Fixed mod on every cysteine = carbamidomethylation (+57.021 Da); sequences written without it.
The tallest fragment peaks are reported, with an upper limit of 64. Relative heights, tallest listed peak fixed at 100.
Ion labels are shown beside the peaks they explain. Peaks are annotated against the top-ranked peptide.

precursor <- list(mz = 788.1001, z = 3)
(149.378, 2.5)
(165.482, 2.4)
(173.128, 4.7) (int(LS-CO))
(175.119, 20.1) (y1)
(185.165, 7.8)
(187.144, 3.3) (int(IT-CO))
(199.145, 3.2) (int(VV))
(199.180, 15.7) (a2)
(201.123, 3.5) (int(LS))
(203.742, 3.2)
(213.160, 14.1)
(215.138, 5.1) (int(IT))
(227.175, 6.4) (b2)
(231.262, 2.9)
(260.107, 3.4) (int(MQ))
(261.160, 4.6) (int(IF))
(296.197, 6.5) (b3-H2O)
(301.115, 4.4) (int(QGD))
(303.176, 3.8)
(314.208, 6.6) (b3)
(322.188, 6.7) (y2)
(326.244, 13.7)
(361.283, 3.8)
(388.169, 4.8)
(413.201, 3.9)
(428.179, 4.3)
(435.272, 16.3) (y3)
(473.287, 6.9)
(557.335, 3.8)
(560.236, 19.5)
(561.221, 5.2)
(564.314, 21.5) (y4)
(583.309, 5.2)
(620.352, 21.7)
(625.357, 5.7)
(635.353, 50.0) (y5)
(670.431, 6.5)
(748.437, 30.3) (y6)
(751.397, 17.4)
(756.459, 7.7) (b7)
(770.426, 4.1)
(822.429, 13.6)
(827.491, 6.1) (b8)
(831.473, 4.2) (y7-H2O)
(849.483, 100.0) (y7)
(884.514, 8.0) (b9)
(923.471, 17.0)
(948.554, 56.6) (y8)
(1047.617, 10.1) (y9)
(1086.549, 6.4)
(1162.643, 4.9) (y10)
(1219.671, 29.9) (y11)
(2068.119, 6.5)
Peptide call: ILSITEVAGMQGDVVTLAEIFR
Confidence: highly likely
Modified residues: none; Formula: C105H176N26O33S; Precursor error: +7.2 ppm; Intensity explained: 68%; Bond coverage: 16 of 21; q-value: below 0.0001; Order not shown by the fragments: I4-V7, M10-Q11

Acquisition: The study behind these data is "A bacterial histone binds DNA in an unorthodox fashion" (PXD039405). The study tests whether the histone-fold protein Bd0055 is an abundant chromatin component in the predatory bacterium Bdellovibrio bacteriovorus. Label-free proteomics was done on whole cell extracts of attack-phase cells and on sucrose-gradient fractions (soluble top fraction versus nucleoid fraction) to measure protein abundance and nucleoid enrichment. This deposit holds whole cell extract runs and top-fraction runs, each in duplicate. Conditions of this sample: organism: Bdellovibrio bacteriovorus; material: cells; extract: whole cell extract; method: Q Exactive, HCD, 120 min gradient. Digestion protease: trypsin. Fragmentation: HCD.